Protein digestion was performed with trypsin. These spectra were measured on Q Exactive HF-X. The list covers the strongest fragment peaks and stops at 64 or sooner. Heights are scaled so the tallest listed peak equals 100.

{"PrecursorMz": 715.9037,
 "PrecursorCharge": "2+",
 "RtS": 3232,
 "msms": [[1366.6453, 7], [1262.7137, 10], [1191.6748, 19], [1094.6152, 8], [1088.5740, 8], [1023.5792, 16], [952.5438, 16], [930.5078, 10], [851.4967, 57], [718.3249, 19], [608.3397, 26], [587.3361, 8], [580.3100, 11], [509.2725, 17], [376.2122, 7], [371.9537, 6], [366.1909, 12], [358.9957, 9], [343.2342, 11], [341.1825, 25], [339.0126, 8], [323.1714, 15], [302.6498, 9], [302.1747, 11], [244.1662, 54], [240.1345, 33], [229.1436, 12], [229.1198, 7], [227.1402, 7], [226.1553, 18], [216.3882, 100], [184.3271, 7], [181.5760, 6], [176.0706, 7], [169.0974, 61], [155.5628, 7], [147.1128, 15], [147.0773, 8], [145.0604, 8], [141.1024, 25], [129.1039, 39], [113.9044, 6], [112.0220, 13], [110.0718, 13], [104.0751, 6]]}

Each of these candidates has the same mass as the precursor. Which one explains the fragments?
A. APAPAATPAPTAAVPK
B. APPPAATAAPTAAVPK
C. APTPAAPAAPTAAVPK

A
b and y ions that find a matching peak: 13 for A, 6 for B and 7 for C.

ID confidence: very high, 99%
Peak annotations:
- 129.1039: y1-H2O
- 141.1024: a2
- 147.1128: y1
- 169.0974: b2
- 226.1553: y2-H2O
- 227.1402: y2-NH3
- 240.1345: b3
- 244.1662: y2
- 341.1825: internal PAAT
- 343.2342: y3
- 509.2725: internal PAPAAT
- 580.3100: b7
- 587.3361: y13-H2O^2
- 851.4967: y9
- 952.5438: y10
- 1023.5792: y11
- 1088.5740: b13
- 1094.6152: y12
- 1191.6748: y13
- 1262.7137: y14